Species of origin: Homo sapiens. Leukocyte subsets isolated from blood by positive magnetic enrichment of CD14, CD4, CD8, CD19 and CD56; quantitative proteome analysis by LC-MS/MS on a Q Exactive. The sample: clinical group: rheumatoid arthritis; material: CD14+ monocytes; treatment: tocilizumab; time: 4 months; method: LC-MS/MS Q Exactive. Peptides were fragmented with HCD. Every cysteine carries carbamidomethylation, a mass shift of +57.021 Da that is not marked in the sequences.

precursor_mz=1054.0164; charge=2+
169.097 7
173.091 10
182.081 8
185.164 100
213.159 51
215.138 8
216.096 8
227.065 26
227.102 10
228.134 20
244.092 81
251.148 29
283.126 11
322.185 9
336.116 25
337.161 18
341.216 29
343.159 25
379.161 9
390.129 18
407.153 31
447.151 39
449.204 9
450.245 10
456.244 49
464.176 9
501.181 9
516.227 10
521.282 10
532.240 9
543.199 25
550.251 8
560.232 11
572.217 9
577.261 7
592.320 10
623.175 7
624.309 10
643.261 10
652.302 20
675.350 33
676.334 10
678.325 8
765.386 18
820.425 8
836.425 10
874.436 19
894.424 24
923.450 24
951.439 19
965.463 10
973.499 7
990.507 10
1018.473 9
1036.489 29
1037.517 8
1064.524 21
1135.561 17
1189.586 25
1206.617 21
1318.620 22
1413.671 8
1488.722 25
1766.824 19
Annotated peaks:
ion	m/z
y1 +Y	182.081
y2 +T	283.126
y6	675.350
y8 +AQ	874.436
y9 +V	973.499
y11 +SE	1189.586
y12 +E	1318.620
y14 +GL	1488.722
y16 +DY	1766.824
b2 +LV	213.159
b3 +Q	341.216
b4 +D	456.244
b6 +YG	676.334
a2	185.164
int. HLA	322.185
int. DYG	336.116
int. AQH	337.161
int. VQD	343.159
int. QDY	407.153
int. DYGL	449.204
int. AQHL	450.245
int. QDYG	464.176
Suggested sequence: LVQDYGLESEVAQHLAATY
How sure: 0.99
Other candidates: none close
Calculated monoisotopic mass: 2106.0269 Da; Mass error: -4.1 ppm; Explained intensity: 45%; Species: Homo sapiens; Measured neutral mass: 2106.018 Da; Order not shown by the fragments: L1-V2, S9-E10, A12-Q13, H14-A17